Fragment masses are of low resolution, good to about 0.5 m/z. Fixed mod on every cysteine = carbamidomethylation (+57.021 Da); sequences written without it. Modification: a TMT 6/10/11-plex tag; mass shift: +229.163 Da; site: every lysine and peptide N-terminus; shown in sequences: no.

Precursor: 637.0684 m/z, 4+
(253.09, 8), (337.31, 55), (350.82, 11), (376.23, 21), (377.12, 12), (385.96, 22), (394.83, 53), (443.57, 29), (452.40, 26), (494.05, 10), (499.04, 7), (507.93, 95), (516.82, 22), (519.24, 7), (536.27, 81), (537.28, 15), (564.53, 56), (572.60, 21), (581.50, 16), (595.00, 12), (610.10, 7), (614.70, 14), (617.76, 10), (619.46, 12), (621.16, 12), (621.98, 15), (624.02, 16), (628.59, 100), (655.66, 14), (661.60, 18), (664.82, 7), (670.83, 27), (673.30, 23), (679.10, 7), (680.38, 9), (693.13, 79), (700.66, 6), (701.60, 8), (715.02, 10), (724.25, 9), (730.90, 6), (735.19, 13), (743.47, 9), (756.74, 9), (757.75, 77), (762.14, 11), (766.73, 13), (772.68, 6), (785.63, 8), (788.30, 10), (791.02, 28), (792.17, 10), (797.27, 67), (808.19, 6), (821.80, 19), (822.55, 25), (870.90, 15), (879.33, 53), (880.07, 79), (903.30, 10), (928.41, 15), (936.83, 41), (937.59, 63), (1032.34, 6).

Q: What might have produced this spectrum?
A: IKWQLQEEEDDHCNSR [firm]

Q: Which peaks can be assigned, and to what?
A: 376.23 [y3], 536.27 [y4], 673.30 [y5], 337.31 [y5 2+], 788.30 [y6], 394.83 [y6 2+], 903.30 [y7], 452.40 [y7 2+], 1032.34 [y8], 516.82 [y8 2+], 581.50 [y9 2+], 766.73 [y12 2+], 735.19 [y15 3+], 700.66 [b2], 350.82 [b2 2+], 564.53 [b5 2+], 628.59 [b6 2+], 693.13 [b7 2+], 757.75 [b8 2+], 879.33 [b10 2+], 936.83 [b11 2+], 724.25 [b13 3+], 519.24 [y4-NH3], 507.93 [b4 2+ or y8-H2O 2+], 537.28 [y4 isotope]

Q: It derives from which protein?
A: Uncharacterized RNA-binding protein YGR250C (YGR250C, P53316), residues 62 to 77.

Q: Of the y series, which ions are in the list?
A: y3, y4, y5, y6, y7, y8, y9, y12 and y15.